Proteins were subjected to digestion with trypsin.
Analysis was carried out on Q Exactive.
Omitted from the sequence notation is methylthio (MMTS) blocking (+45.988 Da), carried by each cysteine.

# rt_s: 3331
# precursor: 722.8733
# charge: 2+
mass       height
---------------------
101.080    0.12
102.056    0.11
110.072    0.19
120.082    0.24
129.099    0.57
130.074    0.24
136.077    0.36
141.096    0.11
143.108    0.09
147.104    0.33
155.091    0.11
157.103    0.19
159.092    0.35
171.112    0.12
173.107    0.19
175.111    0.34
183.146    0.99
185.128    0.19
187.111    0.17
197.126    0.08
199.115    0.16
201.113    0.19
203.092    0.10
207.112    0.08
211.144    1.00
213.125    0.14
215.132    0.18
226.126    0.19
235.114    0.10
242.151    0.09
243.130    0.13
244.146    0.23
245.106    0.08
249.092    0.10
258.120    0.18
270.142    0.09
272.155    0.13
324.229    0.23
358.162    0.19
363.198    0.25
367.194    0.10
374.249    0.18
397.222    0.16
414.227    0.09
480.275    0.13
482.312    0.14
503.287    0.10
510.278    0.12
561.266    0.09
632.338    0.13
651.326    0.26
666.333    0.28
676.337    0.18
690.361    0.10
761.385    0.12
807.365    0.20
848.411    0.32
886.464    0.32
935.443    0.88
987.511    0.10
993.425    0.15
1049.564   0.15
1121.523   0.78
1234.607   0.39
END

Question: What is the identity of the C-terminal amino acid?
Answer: Lysine (K).

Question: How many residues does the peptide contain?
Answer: 12 amino acid residues.

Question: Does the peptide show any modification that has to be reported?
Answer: No, none to report.

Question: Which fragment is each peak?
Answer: y3 +ARK at 374.249, y5 +EE at 632.338, y6 +E at 761.385, y7 +S at 848.411, y8 +S at 935.443, y9 +W at 1121.523, y9^2 at 561.266, y10 +L at 1234.607, y11^2 +P at 666.333, b2 +LP at 211.144, b3 +L at 324.229, int(PLW) at 397.222, imm E at 102.056, imm W at 159.092

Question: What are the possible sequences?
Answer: LPLWSSEEEARK
Est. probability: 99%

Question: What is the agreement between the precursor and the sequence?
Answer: The deviation from the calculated m/z of 722.8752 is -2.6 ppm.

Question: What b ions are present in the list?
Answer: b2 and b3.